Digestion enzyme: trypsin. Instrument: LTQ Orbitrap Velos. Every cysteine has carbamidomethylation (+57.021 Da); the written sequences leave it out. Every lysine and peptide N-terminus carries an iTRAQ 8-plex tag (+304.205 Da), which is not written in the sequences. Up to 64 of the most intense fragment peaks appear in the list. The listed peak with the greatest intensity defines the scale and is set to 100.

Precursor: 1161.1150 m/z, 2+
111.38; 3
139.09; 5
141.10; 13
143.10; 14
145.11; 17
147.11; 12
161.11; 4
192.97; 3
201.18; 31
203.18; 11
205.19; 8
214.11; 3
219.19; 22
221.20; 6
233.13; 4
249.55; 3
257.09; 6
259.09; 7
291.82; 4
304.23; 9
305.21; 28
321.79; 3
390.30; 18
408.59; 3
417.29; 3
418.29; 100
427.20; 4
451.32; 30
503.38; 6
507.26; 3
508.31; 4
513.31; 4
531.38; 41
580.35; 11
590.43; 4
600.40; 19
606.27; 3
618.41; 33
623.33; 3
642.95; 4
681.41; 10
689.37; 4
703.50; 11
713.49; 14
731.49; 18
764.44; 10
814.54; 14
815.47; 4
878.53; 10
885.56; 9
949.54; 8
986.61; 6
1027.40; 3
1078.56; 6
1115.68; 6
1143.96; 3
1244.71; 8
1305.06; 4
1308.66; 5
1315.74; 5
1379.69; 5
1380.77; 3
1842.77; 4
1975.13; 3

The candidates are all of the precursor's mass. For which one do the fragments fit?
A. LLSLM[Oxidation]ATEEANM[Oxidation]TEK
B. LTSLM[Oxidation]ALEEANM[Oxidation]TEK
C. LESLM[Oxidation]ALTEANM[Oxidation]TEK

A, which is LLSLM[Oxidation]ATEEANM[Oxidation]TEK. The matched b and y ions number 8 for A, 4 for B and 4 for C.

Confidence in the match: secure
Interpreted peaks: 305.21: cleaved tag; 390.30: a1; 418.29: b1; 451.32: y1; 503.38: a2; 531.38: b2; 580.35: y2; 600.40: b3-H2O; 618.41: b3; 681.41: y3; 703.50: a4; 713.49: b4-H2O; 731.49: b4; 764.44: y4-CH4SO; 878.53: b5; 986.61: b7-CH4SO; 1078.56: y7-CH4SO; 1315.74: b10-CH4SO; 1379.69: y10-CH4SO